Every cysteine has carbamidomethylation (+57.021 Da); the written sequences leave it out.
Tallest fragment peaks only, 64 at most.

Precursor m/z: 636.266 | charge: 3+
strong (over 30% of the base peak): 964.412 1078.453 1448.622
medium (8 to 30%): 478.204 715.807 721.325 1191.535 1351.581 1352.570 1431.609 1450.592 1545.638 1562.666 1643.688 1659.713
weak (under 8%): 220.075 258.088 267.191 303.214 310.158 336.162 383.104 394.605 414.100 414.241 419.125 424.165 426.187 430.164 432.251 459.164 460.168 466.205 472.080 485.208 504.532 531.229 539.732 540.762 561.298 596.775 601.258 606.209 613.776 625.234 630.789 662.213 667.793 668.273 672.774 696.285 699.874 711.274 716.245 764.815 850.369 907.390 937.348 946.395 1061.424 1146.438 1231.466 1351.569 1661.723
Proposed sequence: CSPNPCLNGGECEEKR (high, 99%)
Explained intensity: 63% | Bond coverage: 13 of 15 | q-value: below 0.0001 | Neutral mass: 1905.776 Da | Residues whose order the peaks leave open: C1-S2, K15-R16
Identified fragments: 220.075 -> a2, 258.088 -> int. PC, 303.214 -> y2, 414.241 -> y3-H2O, 432.251 -> y3, 459.164 -> b4, 539.732 -> y9(2+), 561.298 -> y4, 715.807 -> y12-H2O(2+), 716.245 -> b6, 721.325 -> y5, 850.369 -> y6, 907.390 -> y7, 946.395 -> y8-H2O, 964.412 -> y8, 1061.424 -> y9-NH3, 1078.453 -> y9, 1191.535 -> y10, 1351.569 -> y11, 1448.622 -> y12, 1545.638 -> y13-NH3, 1562.666 -> y13, 1659.713 -> y14

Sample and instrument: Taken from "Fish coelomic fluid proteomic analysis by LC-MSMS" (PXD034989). Protease: trypsin. Run on timsTOF Pro.